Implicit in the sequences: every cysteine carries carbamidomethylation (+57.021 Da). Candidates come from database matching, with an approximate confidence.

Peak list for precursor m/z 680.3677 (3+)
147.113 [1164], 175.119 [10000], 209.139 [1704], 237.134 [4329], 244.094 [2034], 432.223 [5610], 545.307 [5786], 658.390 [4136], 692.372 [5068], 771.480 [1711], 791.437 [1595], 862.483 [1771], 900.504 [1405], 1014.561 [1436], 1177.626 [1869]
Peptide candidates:
#1 HVPSGTIVAYNELLIAADR | near certain, 99%
Error: -1.7 ppm
Intensity explained: 98%
Bond coverage: 11 of 18
Peak identities: 175.12 = y1, 209.14 = a2, 237.13 = b2, 244.09 = internal NE, 432.22 = y4, 545.31 = y5, 658.39 = y6, 692.37 = b7, 771.48 = y7, 791.44 = b8, 862.48 = b9, 900.50 = y8, 1014.56 = y9, 1177.63 = y10

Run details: In terms of species, the sample is from Microbacterium sp. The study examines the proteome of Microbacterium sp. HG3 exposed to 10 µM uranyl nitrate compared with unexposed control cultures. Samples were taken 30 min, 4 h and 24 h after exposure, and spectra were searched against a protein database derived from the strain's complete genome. The sample: strain: HG3. Proteolytic enzyme: trypsin. Instrument used: Q Exactive HF.